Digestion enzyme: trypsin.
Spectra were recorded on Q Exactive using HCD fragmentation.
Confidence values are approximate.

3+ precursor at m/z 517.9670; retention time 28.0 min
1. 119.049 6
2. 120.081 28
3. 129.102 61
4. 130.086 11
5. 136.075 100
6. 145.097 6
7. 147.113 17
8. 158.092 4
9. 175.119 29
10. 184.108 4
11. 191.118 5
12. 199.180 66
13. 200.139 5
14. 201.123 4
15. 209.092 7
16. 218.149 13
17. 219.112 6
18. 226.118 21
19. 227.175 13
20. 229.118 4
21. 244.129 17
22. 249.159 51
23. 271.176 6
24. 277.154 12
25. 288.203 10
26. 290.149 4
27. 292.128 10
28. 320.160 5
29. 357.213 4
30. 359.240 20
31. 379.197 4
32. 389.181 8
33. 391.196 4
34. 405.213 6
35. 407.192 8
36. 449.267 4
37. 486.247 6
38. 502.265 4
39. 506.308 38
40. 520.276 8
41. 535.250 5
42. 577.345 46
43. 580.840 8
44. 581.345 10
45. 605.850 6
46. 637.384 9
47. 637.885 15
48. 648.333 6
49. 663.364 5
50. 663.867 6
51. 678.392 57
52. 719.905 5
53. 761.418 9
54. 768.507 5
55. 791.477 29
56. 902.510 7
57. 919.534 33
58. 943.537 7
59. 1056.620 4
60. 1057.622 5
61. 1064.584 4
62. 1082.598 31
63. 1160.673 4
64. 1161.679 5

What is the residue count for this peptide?
Its length is 13 residues.

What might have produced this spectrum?
IIDKYQLTAFALR
Certainty: 0.99
Alternative assignments: none

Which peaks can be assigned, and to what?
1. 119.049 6 ?
2. 120.081 28 immonium F
3. 129.102 61 ?
4. 130.086 11 ?
5. 136.075 100 immonium Y
6. 145.097 6 ?
7. 147.113 17 ?
8. 158.092 4 y1-NH3
9. 175.119 29 y1
10. 184.108 4 ?
11. 191.118 5 int. AF-CO
12. 199.180 66 a2
13. 200.139 5 ?
14. 201.123 4 int. ID-CO
15. 209.092 7 ?
16. 218.149 13 ?
17. 219.112 6 int. AF
18. 226.118 21 ?
19. 227.175 13 b2
20. 229.118 4 int. ID
21. 244.129 17 int. DK
22. 249.159 51 ?
23. 271.176 6 y2-NH3
24. 277.154 12 ?
25. 288.203 10 y2
26. 290.149 4 int. AFA
27. 292.128 10 int. YQ
28. 320.160 5 int. TAF
29. 357.213 4 int. IDK
30. 359.240 20 y3
31. 379.197 4 ?
32. 389.181 8 ?
33. 391.196 4 int. TAFA
34. 405.213 6 int. YQL
35. 407.192 8 int. DKY
36. 449.267 4 ?
37. 486.247 6 ?
38. 502.265 4 ?
39. 506.308 38 y4
40. 520.276 8 int. IDKY
41. 535.250 5 int. DKYQ
42. 577.345 46 y5
43. 580.840 8 ?
44. 581.345 10 ?
45. 605.850 6 y10++
46. 637.384 9 ?
47. 637.885 15 ?
48. 648.333 6 ?
49. 663.364 5 y11++
50. 663.867 6 y11++ M+1
51. 678.392 57 y6
52. 719.905 5 y12++
53. 761.418 9 b6
54. 768.507 5 ?
55. 791.477 29 y7
56. 902.510 7 y8-NH3
57. 919.534 33 y8
58. 943.537 7 ?
59. 1056.620 4 ?
60. 1057.622 5 ?
61. 1064.584 4 y9-H2O
62. 1082.598 31 y9
63. 1160.673 4 ?
64. 1161.679 5 ?

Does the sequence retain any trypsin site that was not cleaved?
The count is 1, after K4.

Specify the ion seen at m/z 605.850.
Assignment for m/z 605.850: y10++, i.e. the last 10 residues (KYQLTAFALR), charge 2+.

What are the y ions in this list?
y1, y2, y3, y4, y5, y6, y7, y8, y9, y10, y11 and y12.

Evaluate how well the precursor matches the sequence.
We calculate m/z 517.9680, so the error is -1.9 ppm.